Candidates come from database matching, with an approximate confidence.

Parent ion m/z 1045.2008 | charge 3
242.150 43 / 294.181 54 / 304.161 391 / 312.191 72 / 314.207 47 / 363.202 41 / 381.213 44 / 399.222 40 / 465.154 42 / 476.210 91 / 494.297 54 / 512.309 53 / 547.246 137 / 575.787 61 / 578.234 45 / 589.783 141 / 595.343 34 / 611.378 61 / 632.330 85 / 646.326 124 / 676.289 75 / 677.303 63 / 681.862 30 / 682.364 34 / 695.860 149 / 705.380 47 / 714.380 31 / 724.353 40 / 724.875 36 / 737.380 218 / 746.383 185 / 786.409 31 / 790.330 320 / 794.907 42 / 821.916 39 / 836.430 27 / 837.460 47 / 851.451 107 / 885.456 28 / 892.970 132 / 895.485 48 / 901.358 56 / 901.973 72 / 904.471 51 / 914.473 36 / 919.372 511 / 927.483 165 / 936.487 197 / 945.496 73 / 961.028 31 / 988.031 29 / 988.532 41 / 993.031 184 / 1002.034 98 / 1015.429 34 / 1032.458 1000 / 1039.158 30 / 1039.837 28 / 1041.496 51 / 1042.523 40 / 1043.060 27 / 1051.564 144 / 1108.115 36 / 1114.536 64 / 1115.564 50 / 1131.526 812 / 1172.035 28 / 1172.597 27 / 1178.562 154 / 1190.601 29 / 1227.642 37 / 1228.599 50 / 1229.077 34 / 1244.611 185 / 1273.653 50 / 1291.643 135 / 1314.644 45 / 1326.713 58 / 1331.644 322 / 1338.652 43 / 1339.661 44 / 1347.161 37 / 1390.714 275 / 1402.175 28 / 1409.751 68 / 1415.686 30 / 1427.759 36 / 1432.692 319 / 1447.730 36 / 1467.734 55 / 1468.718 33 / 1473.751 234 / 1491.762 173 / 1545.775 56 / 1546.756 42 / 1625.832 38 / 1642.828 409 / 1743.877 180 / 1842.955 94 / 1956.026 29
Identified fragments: y2 +ER 304.161; y4 +GD 476.210; y5 +A 547.246; y6 +E 676.289; y7 +N 790.330; y8 +E 919.372; y9 +I 1032.458; y10 +V 1131.526; y11 +L 1244.611; y12 +S 1331.644; y13 +T 1432.692; y14 +L 1545.775; y15 +P 1642.828; y15²⁺ 821.916; y16 +T 1743.877; y17 +V 1842.955; y18 +I 1956.026; b3 +SIL 314.207; b9 1041.496; b10 +H 1178.562; b10²⁺ 589.783; b11 +I 1291.643; b11²⁺ 646.326; b12 +V 1390.714; b12²⁺ 695.860; b13 +T 1491.762; b13²⁺ 746.383; b14²⁺ +P 794.907; b15²⁺ +L 851.451; b16²⁺ +T 901.973; b17²⁺ +S 945.496; b18²⁺ +L 1002.034; b19²⁺ +V 1051.564; b20²⁺ +I 1108.115; y8-H2O 901.358; y9-NH3 1015.429; y25-NH3²⁺ 1402.175; b11-CH4SO 1227.642; b12-CH4SO 1326.713; b13-CH4SO 1427.759; b13-H2O 1473.751; b13-H2O²⁺ 737.380; b16-H2O²⁺ 892.970; b17-H2O²⁺ 936.487; b18-H2O²⁺ 993.031; b19-NH3²⁺ 1043.060; LQ internal 242.150; TPL-H2O internal 294.181; TPL internal 312.191; PLTS internal 399.222; PLTSL internal 512.309; PLTSLV internal 611.378
Top hit: SILQM[Oxidation]SLDHHIVTPLTSLVIENEAGDER
Chance of being right: 99%
Elemental formula: C134H221N37O47S; Mass error: +1.4 ppm; Matched intensity: 80%; Backbone bonds with an ion: 18 of 27; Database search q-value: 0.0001; Organism: Homo sapiens; Measured neutral mass: 3132.581 Da; Order not fixed by the main ion series: S1-L3, Q4-H9, G25-D26, E27-R28

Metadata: Species sampled: Homo sapiens. Sample conditions: material: depleted plasma; time: baseline; treatment: none (pre-treatment); clinical group: axial spondyloarthritis, non-responder. Proteolysis was carried out with trypsin. MS instrument: Q Exactive HF.